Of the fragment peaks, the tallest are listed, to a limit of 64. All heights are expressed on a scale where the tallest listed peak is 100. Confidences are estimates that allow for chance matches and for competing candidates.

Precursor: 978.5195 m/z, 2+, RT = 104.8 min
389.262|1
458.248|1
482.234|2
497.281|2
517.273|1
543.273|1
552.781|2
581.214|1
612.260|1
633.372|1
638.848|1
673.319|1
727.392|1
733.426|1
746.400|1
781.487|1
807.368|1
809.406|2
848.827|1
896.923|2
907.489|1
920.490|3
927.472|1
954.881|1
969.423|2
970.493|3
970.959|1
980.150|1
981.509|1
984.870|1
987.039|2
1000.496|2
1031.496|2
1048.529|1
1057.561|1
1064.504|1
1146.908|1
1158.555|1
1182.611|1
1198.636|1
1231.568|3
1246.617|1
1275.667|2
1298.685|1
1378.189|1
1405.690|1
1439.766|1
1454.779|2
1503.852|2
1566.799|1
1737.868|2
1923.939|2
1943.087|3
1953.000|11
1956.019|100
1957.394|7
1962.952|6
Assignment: FASFIDKVQFLE[Methyl]QQNK
P(correct): 35%
Other candidates: none of these, probability 65%
Precursor neutral mass: 1955.024 Da
Peak assignments:
ion	m/z
parent	1956.02
y7	920.49
b7	809.41
y8-NH3	1031.50
y8	1048.53
b12	1439.77
y4	517.27

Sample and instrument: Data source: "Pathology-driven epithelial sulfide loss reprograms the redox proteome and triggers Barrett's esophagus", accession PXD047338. Species sampled: Homo sapiens. Experimental condition: material: esophageal biopsy. The protein sample was treated with trypsin for digestion. Instrument used: timsTOF Pro 2.